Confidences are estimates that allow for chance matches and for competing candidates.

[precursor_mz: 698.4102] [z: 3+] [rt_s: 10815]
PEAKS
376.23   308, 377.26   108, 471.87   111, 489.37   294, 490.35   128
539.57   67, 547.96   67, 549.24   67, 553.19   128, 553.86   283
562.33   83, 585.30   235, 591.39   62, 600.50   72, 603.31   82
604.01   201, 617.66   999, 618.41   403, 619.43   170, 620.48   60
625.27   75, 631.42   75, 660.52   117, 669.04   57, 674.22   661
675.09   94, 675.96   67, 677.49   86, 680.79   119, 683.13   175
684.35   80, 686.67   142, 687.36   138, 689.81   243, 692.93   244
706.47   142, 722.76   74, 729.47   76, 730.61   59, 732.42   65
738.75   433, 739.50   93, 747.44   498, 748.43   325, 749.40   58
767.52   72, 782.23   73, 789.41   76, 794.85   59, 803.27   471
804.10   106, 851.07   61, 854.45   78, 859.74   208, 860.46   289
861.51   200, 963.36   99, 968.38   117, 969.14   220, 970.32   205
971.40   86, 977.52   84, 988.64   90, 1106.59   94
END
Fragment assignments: 376.23 [y1 +K[TMT6plex]] | 489.37 [y2 +L] | 618.41 [y3 +E] | 747.44 [y4 +E] | 860.46 [y5 +I] | 988.64 [y6 +Q] | 732.42 [y10^2+] | 854.45 [y12^2+ +PF] | 977.52 [b6] | 553.19 [b7^2+ +Q] | 617.66 [b8^2+ +Q] | 674.22 [b9^2+ +I] | 738.75 [b10^2+ +E] | 803.27 [b11^2+ +E] | 859.74 [b12^2+ +L] | 377.26 [y1 isotope] | 490.35 [y2 isotope] | 619.43 [y3 isotope] | 861.51 [y5 isotope]
Potential peptides:
  [TMT6plex]-RPFFSLQQIEELK[TMT6plex], probability 0.99
Calculated mass: 2092.2087 Da
Precursor mass error: +0.1 ppm
Share of listed intensity explained: 52%
Cleavages seen: 9 of 12
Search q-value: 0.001
From protein: Zinc finger protein 335 (ZNF335, Q9H4Z2)
Residues: 721-733
Residues the ladder does not order: P2-F3, F4-L6

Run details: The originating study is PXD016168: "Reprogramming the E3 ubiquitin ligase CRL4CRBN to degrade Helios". The sample was sourced from Homo sapiens. Sample details: run type: fraction series; strain: Jurkat; material: cells; health: T-cell acute lymphoblastic leukemia cell line; time: 4 hours; tmt channels: vehicle (DMSO) x3, ALV1 1 µM, ALV2 1 µM; fraction: 1. The protein sample was treated with trypsin for digestion. Setup: Orbitrap Fusion Lumos, CID. Expect fragment mass errors of up to 0.5 m/z.